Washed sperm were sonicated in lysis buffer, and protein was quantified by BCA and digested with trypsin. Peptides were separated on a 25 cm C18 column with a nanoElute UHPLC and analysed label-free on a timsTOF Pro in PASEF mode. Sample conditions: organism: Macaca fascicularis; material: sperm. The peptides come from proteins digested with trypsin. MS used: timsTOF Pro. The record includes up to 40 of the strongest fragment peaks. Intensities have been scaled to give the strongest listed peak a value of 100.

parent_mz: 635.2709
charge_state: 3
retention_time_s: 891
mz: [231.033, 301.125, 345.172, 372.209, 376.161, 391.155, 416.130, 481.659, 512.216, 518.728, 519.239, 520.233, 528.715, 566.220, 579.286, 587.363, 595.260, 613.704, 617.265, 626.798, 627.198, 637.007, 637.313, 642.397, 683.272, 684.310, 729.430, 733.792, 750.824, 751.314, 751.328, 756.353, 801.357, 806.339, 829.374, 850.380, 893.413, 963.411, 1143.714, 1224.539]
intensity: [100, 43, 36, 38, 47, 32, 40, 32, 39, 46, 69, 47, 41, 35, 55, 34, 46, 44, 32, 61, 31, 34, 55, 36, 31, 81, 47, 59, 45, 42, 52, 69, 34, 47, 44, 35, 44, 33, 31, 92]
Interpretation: C[Carbamidomethyl]SGVEFSTSGHAYTDTGK
Confidence: 0.45
Close rivals: none close
Neutral mass: 1902.791 Da
Fragment annotation: y10 2+ 518.73; b11-H2O 2+ 566.22; b13-H2O 2+ 683.27; y6 684.31; b14-H2O 2+ 733.79; y14 2+ 750.82; y14 2+ 13C 751.33; y12 1224.54